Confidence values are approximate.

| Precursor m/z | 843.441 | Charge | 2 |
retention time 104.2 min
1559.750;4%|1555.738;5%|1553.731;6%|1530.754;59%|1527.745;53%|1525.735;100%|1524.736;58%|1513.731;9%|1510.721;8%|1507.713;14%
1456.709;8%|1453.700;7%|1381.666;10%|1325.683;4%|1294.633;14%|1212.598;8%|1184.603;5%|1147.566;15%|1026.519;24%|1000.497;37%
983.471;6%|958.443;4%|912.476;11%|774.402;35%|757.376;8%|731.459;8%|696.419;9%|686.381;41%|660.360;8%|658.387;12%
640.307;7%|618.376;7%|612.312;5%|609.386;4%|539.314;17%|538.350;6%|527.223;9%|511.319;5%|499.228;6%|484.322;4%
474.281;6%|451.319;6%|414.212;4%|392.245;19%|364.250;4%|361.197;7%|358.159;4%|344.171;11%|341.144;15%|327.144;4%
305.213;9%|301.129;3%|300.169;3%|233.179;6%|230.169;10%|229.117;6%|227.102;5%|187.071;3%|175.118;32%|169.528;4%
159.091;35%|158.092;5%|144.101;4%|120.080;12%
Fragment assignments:
175.118 → y1
361.197 → y2
474.281 → y3
660.360 → y4
774.402 → y5
1000.497 → y7
1147.566 → y8
1294.633 → y9
392.245 → b1
539.314 → b2
686.381 → b3
912.476 → b5
1026.519 → b6
1212.598 → b7
1325.683 → b8
158.092 → y1-NH3
344.171 → y2-NH3
757.376 → y5-NH3
983.471 → y7-NH3
364.250 → a1
511.319 → a2
658.387 → a3
1184.603 → a7
227.102 → internal PE
300.169 → internal WL
301.129 → internal NW
341.144 → internal PEN
414.212 → internal NWL
527.223 → internal PENW
640.307 → internal PENWL
120.080 → imm. F
159.091 → imm. W
305.213 → cleaved tag
Suggested sequence: [+304.2071]-SFFPENWLWR (0.99)
PTMs: a TMTpro tag on the N-terminus; Monoisotopic mass: 1684.8687 Da; Intensity explained: 50%; Bonds covered: 8 of 9; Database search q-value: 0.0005; Neutral mass: 1684.867 Da; Residues whose order the peaks leave open: P4-E5
Likely interfering peptide: [+304.2071]-ALEILQEEDLIDEDDIPVR (3+, m/z 843.78): y4 484.322, b3 618.376, b4 731.459, y8 958.443

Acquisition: The specimen is from Homo sapiens. Proteins were subjected to digestion with trypsin. Tandem mass spectra were obtained on Orbitrap Exploris 480 by means of HCD fragmentation.